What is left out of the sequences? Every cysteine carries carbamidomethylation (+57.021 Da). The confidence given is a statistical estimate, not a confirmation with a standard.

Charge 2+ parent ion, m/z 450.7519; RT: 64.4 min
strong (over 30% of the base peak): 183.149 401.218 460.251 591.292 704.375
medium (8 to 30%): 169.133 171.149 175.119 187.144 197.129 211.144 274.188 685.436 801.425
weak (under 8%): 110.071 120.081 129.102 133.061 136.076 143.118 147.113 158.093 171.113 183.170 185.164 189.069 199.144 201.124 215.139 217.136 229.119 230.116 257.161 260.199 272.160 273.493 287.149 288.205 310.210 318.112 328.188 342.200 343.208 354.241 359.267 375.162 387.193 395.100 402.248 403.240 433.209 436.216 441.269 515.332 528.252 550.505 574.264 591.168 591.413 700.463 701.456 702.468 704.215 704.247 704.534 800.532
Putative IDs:
1. VPLMGEVR | 99%
Calculated monoisotopic mass: 899.4899 Da; Intensity explained: 74%; Backbone bonds with an ion: 6 of 7; Specificity: one end was not made by the enzyme
Peak annotations: 158.093: y1-NH3 | 169.133: a2 | 175.119: y1 | 183.149: int PL-CO | 189.069: int MG | 197.129: b2 | 201.124: int EV-CO | 211.144: int PL | 229.119: int EV | 257.161: y2-NH3 | 274.188: y2 | 310.210: b3 | 318.112: int MGE | 401.218: y7^2+ | 460.251: y4 | 528.252: int PLMGE | 574.264: y5-NH3 | 591.292: y5 | 704.375: y6 | 801.425: y7

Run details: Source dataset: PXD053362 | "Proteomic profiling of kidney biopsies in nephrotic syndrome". The sample under study is from Homo sapiens. Kidney biopsies from children and adults with idiopathic nephrotic syndrome, classified as minimal change disease or focal segmental glomerulosclerosis across three age groups, were laser-microdissected into glomeruli and tubulointerstitium and analysed by label-free proteomics. The aim was to find proteomic patterns related to histological pattern and age. The proteins had been digested by trypsin. Which instrument and fragmentation? Orbitrap Exploris 480 and HCD.